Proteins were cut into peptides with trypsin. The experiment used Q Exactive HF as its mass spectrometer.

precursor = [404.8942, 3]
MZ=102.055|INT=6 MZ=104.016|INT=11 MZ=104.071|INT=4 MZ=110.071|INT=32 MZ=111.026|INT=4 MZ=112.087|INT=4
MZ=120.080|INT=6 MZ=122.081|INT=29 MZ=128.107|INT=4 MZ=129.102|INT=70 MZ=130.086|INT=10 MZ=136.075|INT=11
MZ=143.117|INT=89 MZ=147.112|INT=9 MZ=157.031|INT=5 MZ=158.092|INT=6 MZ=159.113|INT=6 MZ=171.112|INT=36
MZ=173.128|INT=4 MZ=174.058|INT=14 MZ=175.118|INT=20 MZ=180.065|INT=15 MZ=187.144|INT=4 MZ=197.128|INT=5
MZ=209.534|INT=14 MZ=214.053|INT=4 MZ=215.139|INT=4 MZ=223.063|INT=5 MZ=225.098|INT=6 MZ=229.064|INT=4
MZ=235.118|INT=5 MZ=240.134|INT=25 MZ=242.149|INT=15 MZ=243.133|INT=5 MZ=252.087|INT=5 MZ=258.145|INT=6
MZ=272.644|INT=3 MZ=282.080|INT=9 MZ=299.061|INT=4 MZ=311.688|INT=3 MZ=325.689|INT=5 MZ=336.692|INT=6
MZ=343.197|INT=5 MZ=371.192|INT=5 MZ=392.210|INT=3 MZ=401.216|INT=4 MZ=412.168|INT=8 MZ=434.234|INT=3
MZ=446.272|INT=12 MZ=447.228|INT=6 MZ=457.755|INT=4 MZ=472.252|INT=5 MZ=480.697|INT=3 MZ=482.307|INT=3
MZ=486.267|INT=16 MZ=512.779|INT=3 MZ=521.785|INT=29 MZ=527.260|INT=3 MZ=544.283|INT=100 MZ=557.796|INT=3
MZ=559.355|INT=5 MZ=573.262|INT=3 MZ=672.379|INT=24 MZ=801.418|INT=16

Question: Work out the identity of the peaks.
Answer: 175.118 y(1), 447.228 y(4), 544.283 y(5), 272.644 y(5)(2+), 672.379 y(6), 336.692 y(6)(2+), 801.418 y(7), 401.216 y(7)(2+), 457.755 y(8)(2+), 486.267 y(9)(2+), 521.785 y(10)(2+), 171.112 b(2), 242.149 b(3), 158.092 y(1)-NH3, 527.260 y(5)-NH3, 392.210 y(7)-H2O(2+), 512.779 y(10)-H2O(2+), 143.117 a(2), 215.139 internal-LE-CO, 240.134 internal-EK-H2O, 243.133 internal-LE, 258.145 internal-EK, 371.192 internal-AGLE, 102.055 imm E, 112.087 imm R-NH3

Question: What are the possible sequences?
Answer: AVAGLEKPSQGR 0.99

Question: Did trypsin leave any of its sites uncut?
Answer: Zero missed sites.

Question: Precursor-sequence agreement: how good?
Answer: Calculation gives m/z 404.8947, hence an error of -1.2 ppm.